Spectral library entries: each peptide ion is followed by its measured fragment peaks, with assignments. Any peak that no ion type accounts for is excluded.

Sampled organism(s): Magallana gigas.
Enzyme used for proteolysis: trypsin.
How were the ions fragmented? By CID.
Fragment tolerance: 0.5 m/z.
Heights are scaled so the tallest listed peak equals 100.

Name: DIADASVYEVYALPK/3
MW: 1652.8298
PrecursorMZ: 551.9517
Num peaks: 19
201.24 22 a2+
228.99 12 b2+
244.22 20 y2+
357.35 18 y3+
428.38 11 y4+
491.82 15 y8++
523.40 4 b10-H2O++
591.43 22 y5+
640.37 5 b12-H2O++
649.22 20 b12++
654.30 13 b7-H2O+
677.88 5 y12++
690.47 14 y6+
713.37 100 y13++
770.09 5 y14++
819.49 7 y7+
835.25 8 b8+
964.28 14 b9+
982.60 6 y8+
Certainty: 0.99

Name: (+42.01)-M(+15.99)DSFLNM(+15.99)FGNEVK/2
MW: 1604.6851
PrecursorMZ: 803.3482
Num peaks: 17
521.10 24 b4-H2O+
539.17 29 b4+
546.41 29 y5+
652.20 34 b5+
693.44 42 y6+
699.82 12 y12-H2O++
708.95 34 y12++
748.33 18 b6-H2O+
766.29 31 b6+
840.45 28 y7+
913.32 51 b7+
954.45 100 y8+
1060.25 32 b8+
1067.65 35 y9+
1117.52 12 b9+
1214.62 19 y10+
1360.50 47 b11+
Certainty: 0.99

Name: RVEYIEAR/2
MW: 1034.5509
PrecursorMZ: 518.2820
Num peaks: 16
158.17 2 y1-NH3+
175.19 3 y1+
246.31 63 y2+
385.46 8 b3+
386.29 2 b3+ isotope
509.74 38 precursor-H2O++
548.47 3 b4+
651.48 10 y5+
652.43 2 y5+ isotope
661.48 8 b5+
773.53 5 b6-NH3+
780.50 5 y6+
790.49 100 b6+
791.58 31 b6+ isotope
879.67 6 y7+
880.54 2 y7+ isotope
Certainty: 0.99

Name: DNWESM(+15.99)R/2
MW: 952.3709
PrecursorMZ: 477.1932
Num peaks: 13
175.16 5 y1+
212.14 4 b2-H2O+
230.09 11 b2+
362.65 10 y5++
388.10 4 a3+
409.25 24 y3+
416.21 9 b3+
468.62 100 precursor-H2O++
538.30 26 y4+
539.38 3 y4+ isotope
545.20 7 b4+
724.35 37 y5+
725.32 5 y5+ isotope
Certainty: 0.98